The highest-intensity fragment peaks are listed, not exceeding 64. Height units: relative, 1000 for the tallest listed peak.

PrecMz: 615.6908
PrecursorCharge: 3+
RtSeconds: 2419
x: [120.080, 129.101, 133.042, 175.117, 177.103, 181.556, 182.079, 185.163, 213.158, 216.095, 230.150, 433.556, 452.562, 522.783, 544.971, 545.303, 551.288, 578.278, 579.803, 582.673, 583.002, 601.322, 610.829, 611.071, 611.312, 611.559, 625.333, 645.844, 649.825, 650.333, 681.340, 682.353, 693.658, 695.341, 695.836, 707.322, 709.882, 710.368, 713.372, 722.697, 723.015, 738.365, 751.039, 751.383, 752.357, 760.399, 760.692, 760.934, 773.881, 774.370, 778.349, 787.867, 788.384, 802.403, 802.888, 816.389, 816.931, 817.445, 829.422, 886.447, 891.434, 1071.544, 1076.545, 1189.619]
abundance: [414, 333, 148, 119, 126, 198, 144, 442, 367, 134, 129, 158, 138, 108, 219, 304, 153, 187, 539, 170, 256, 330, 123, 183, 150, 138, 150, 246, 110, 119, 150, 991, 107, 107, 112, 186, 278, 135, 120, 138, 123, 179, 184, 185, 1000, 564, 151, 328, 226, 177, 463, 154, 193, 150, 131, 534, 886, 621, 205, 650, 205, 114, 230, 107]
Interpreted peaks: 175.12: y1 | 578.28: y4 | 707.32: y5 | 778.35: y6 | 891.43: y7 | 1076.55: y9 | 1189.62: y10 | 645.84: y11++ | 709.88: y12++ | 544.97: y14+++ | 213.16: b2 | 185.16: a2 | 133.04: immonium C(cam) | 545.30: y14+++ 13C
Peptide candidates:
  VLITKTLGKIAEKC[Carbamidomethyl]DR - 99%
Formula: C80H145N23O24S; Bonds covered: 10 of 15; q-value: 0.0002; Protein: Secretoglobin family 1D member 1 (SCGB1D1, O95968); Species: Homo sapiens; Order not shown by the fragments: V1-L2, I3-T4, G8-K9, K13-D15

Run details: Species: Homo sapiens. Conditions of this sample: material: tear fluid; extract: endogenous peptides (10 kDa filtrate). No protease step here; the peptides were measured undigested. Note that the data were acquired on Orbitrap Eclipse with HCD fragmentation.